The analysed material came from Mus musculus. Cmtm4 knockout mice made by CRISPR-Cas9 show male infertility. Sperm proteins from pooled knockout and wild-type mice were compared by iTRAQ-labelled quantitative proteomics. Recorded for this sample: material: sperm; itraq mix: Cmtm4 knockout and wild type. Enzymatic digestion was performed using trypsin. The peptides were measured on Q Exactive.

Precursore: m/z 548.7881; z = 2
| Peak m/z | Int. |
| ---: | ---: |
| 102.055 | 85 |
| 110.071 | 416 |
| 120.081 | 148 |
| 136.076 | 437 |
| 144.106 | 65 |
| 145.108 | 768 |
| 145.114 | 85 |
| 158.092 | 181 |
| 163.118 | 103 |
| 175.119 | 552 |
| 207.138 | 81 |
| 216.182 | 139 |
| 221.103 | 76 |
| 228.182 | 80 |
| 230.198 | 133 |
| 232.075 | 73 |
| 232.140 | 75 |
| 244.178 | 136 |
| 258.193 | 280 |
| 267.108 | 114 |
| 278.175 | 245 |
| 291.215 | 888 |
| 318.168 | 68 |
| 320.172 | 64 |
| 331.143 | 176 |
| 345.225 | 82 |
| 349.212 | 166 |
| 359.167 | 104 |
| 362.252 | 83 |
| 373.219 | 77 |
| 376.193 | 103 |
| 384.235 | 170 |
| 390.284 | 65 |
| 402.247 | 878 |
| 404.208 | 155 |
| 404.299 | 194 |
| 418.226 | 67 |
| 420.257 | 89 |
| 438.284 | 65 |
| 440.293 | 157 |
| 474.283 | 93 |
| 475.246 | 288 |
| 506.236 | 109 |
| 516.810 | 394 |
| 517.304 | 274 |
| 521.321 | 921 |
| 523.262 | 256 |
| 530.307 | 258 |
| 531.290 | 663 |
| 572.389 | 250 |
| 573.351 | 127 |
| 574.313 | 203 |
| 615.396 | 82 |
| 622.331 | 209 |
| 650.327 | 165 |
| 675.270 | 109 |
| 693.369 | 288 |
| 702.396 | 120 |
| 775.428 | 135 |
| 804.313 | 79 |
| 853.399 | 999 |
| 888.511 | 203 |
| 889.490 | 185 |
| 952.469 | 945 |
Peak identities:
y1 +R 175.12
y4 +GGS 376.19
y5 +F 523.26
y6 +V 622.33
y7 +A 693.37
y8 +C[Carbamidomethyl] 853.40
b1 +[iTRAQ4plex]-V 244.18
b2 +C[Carbamidomethyl] 404.21
b3 +A 475.25
b4 +V 574.31
y1-NH3 158.09
y4-NH3 359.17
y5-NH3 506.24
a1 216.18
internal C[Carbamidomethyl]AV 331.14
imm(F) 120.08
cleaved tag 145.11
Likeliest peptide: [iTRAQ4plex]-VC[Carbamidomethyl]AVFGGSR
Match probability: 0.99
Elemental formula: C44[13C]3H77N14[15N]O13S; Calculated mass: 1095.5617 Da; Mass error: -0.0 ppm; Bonds covered: 6 of 8; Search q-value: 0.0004; Source protein: 3-oxoacyl-[acyl-carrier-protein] reductase (Cbr4, Q91VT4); Residues: 4-12; Species: Mus musculus; Neutral mass: 1095.562 Da; Order not shown by the fragments: G6-S8